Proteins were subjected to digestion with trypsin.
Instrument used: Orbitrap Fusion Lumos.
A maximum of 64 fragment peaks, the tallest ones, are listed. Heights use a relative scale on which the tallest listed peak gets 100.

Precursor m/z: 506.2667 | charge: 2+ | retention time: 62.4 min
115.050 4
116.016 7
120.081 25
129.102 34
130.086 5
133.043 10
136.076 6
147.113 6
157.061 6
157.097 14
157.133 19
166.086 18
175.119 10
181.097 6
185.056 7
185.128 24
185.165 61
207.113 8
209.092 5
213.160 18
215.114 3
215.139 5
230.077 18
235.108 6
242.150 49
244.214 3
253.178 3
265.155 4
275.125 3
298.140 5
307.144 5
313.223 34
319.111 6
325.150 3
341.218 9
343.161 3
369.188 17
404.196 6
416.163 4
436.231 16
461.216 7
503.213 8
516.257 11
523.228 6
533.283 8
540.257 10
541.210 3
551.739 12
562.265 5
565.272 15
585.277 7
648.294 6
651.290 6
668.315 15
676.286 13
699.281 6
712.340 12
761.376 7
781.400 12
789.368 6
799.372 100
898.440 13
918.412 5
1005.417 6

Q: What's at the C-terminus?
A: R (arginine).

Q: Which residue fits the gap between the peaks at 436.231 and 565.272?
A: Spacing 129.041 -> glutamate (E), residue mass 129.043.

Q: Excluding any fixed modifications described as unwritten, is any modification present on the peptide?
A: No, none to report.

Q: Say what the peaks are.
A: immonium F (120.081), y(1) (175.119), a(2) (185.165), b(2) (213.160), y(2)-NH3 (215.114), y(4) (436.231), y(5) (565.272), y(6) (712.340), y(7) (799.372), y(8) (898.440)

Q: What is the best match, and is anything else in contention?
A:
* IVSFEGFGR (prob. 0.99)